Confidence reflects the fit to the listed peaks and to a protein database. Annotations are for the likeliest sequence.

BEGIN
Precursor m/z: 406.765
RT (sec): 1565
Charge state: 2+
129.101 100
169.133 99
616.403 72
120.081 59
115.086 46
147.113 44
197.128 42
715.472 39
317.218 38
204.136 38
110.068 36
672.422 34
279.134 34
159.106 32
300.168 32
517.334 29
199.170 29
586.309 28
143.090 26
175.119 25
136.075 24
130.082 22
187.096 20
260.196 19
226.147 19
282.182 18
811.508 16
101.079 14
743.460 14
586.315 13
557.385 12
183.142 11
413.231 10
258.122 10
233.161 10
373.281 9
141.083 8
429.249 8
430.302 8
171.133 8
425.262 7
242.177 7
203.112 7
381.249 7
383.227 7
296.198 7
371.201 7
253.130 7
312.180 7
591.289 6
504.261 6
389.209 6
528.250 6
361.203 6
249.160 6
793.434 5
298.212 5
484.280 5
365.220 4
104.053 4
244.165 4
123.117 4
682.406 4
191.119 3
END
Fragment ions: 147.113 -> y1 +K | 204.136 -> y2 +G | 317.218 -> y3 +L | 430.302 -> y4 +I | 517.334 -> y5 +S | 616.403 -> y6 +V | 715.472 -> y7 +V | 197.128 -> b2 +PV | 296.198 -> b3 +V | 383.227 -> b4 +S | 129.101 -> y1-H2O | 365.220 -> b4-H2O | 169.133 -> a2
Best match: PVVSILGK 99%
Elemental formula: C38H69N9O10 | Calculated mass: 811.5167 Da | Cleavages seen: 7 of 7 | Stretches of unproven order: none

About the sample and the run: The proteins were cleaved with trypsin.